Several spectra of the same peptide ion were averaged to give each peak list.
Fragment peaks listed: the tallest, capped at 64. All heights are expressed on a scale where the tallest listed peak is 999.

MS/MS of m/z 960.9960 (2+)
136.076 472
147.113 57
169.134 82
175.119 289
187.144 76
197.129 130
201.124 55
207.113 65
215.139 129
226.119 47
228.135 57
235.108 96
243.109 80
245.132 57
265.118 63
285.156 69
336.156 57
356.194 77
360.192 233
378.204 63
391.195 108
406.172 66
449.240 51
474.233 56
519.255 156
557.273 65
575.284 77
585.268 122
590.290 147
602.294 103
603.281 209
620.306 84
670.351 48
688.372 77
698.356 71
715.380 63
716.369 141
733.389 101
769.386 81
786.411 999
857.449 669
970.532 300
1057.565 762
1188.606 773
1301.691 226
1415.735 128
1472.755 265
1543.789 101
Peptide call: LTYAGNLMSLAPVAQSER
Match confidence: 99%
Chemical formula: C83H137N23O27S | Theoretical neutral mass: 1919.9775 Da | Share of listed intensity explained: 92% | Backbone bonds with an ion: 14 of 17
Marked peaks: [(136.08, "immonium Y"), (175.12, "y1"), (187.14, "a2"), (197.13, "b2-H2O"), (201.12, "int. SL"), (207.11, "int. YA-CO"), (215.14, "b2"), (228.14, "int. NL"), (235.11, "int. YA"), (243.11, "int. AGN"), (245.13, "int. LM"), (265.12, "int. TY"), (285.16, "int. GNL"), (336.16, "int. TYA"), (356.19, "int. AGNL"), (360.19, "b3-H2O"), (378.20, "b3"), (391.20, "y3"), (406.17, "int. YAGN"), (449.24, "b4"), (519.26, "y4"), (590.29, "y5"), (602.29, "b6-H2O"), (603.28, "b6-NH3"), (620.31, "b6"), (715.38, "b7-H2O"), (716.37, "b7-NH3"), (733.39, "b7"), (769.39, "y7-NH3"), (786.41, "y7"), (857.45, "y8"), (970.53, "y9"), (1057.57, "y10"), (1188.61, "y11"), (1301.69, "y12"), (1415.74, "y13"), (1472.76, "y14"), (1543.79, "y15")]

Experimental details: organism=Escherichia coli. Which fragmentation method? HCD.